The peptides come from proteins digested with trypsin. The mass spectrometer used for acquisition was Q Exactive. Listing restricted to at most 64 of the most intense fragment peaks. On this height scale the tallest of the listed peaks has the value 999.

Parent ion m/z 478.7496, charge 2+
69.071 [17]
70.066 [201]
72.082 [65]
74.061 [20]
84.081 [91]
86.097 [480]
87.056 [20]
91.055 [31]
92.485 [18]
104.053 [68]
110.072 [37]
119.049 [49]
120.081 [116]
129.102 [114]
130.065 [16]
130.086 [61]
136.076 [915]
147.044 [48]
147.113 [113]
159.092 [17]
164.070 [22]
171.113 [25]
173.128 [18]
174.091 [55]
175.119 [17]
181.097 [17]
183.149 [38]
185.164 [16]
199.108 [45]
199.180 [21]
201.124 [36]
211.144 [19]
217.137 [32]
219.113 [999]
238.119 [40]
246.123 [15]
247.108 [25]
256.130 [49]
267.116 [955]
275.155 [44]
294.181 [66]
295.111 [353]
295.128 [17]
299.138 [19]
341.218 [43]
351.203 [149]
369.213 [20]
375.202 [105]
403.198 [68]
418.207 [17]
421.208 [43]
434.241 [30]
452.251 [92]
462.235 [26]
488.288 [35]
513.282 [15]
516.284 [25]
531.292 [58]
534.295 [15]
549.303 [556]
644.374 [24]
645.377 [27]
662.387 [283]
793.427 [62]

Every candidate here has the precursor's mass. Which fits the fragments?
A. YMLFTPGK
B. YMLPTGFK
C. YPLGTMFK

Option B: YMLPTGFK.

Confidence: high, 99%
What each peak is:
  147.113 y1
  294.181 y2
  351.203 y3
  452.251 y4
  549.303 y5
  275.155 y5^2
  662.387 y6
  793.427 y7
  295.111 b2
  129.102 y1-H2O
  130.086 y1-NH3
  434.241 y4-H2O
  531.292 y5-H2O
  644.374 y6-H2O
  267.116 a2
  171.113 PT-CO internal
  181.097 PT-H2O internal
  183.149 LP-CO internal
  199.108 PT internal
  211.144 LP internal
  238.119 PTG-H2O internal
  256.130 PTG internal
  369.213 LPTG internal
  403.198 PTGF internal
  70.066 immonium P
  74.061 immonium T
  84.081 immonium K-NH3
  86.097 immonium L/I
  104.053 immonium M
  120.081 immonium F
  136.076 immonium Y